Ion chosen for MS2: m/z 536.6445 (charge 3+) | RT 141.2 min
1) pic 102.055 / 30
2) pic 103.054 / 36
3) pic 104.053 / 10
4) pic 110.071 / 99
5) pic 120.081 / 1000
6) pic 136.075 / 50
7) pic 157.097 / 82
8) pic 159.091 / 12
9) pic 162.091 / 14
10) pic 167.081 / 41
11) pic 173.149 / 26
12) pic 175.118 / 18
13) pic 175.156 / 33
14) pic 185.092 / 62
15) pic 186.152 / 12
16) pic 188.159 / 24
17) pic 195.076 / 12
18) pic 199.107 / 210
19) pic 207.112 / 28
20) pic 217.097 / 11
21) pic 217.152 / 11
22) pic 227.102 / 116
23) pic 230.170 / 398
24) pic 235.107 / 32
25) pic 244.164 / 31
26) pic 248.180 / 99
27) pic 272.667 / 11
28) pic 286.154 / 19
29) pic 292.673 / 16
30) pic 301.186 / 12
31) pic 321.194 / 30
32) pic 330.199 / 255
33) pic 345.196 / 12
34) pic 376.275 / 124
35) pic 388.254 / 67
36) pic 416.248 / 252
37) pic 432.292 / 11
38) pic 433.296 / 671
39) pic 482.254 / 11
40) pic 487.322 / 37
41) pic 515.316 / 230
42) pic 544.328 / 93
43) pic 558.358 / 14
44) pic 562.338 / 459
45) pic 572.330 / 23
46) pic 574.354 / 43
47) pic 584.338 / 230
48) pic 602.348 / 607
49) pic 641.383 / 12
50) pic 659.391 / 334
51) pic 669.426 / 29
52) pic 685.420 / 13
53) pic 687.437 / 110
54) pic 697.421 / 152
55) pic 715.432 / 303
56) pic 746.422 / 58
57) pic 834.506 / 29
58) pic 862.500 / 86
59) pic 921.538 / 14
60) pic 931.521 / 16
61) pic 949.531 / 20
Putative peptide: [TMT6plex]-WVSIFSPEGK[TMT6plex]
Assignment confidence: very strong
Modifications: a TMT 6/10/11-plex tag on the N-terminus and a TMT 6/10/11-plex tag on K10
Monoisotopic mass: 1606.9125 Da
Precursor mass error: -0.5 ppm
Share of listed intensity explained: 91%
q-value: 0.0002
Precursor neutral mass: 1606.912 Da
Order taken from the database: none
Explained peaks:
imm E	102.055
imm F	120.081
internal SP-CO	157.097
imm W	159.091
internal SP-H2O	167.081
internal SP	185.092
internal PE-CO	199.107
internal FS-CO	207.112
internal FS-H2O	217.097
y2++	217.152
internal PE	227.102
whole tag	230.170
internal FS	235.107
y3-H2O++	272.667
y4-H2O++	321.194
y4++	330.199
y1	376.275
a1	388.254
b1	416.248
y2	433.296
a2	487.322
b2	515.316
y3-H2O	544.328
y3	562.338
a3	574.354
b3-H2O	584.338
b3	602.348
y4-H2O	641.383
y4	659.391
a4	687.437
b4-H2O	697.421
b4	715.432
y5	746.422
a5	834.506
b5	862.500
a6	921.538
b6-H2O	931.521
b6	949.531

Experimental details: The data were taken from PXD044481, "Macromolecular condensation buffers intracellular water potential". Derived from Mus musculus. The sample: material: primary lung fibroblasts; tmt channels: control, hypoosmotic, hyperosmotic, low temperature, high temperature (duplicates) mixed in one run. Cleaved with trypsin. Instrument: Q Exactive (fragmentation by HCD).